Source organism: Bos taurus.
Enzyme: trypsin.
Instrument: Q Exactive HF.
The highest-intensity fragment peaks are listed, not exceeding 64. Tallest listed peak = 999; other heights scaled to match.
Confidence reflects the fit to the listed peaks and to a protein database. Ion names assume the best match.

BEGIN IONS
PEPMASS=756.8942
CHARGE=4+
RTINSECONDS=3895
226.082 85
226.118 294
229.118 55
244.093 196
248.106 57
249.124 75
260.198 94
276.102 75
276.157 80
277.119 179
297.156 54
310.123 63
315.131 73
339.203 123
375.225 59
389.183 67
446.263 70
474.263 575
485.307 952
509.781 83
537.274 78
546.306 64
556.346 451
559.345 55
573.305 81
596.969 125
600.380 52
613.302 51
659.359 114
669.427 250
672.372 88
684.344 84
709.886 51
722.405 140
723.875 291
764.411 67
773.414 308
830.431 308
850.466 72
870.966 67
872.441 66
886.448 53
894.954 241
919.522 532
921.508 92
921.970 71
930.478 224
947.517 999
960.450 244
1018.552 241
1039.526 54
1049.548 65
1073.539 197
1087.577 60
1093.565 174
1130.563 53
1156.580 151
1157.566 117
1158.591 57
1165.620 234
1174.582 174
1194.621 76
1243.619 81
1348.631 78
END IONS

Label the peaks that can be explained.
276.16 y2 +EK
375.23 y3 +V
446.26 y4 +A
559.35 y5 +L
722.41 y6 +Y
850.47 y7 +Q
947.52 y8 +P
474.26 y8^2
1018.55 y9 +A
509.78 y9^2
1165.62 y10 +F
600.38 b6
659.36 b12^2
723.88 b13^2 +E
773.41 b14^2 +V
830.43 b15^2 +N
894.95 b16^2 +E
596.97 b16^3
930.48 b17^2 +A
1039.53 b19^2 +FA
764.41 b14-H2O^2
886.45 b16-NH3^2
921.97 b17-NH3^2
226.08 int. NE-H2O
226.12 int. PQ
229.12 int. DL
244.09 int. NE
297.16 int. APQ
315.13 int. NEA
389.18 int. PQY
573.31 int. PQYLA
672.37 int. PQYLAV

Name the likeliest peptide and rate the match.
KTGLSLKDM(ox)DLVEVNEAFAPQYLAVEK (0.99)
Likely co-fragmented peptide: GNDQIRFELTC(pam)YSLAPQIK/3 at m/z 756.39, with y2 260.20, y4 485.31, y5 556.35, y6 669.43, b6 684.34, y8 919.52, b8 960.45, b9 1073.54, y9 1093.57, b10 1174.58, y10 1194.62, b11 1348.63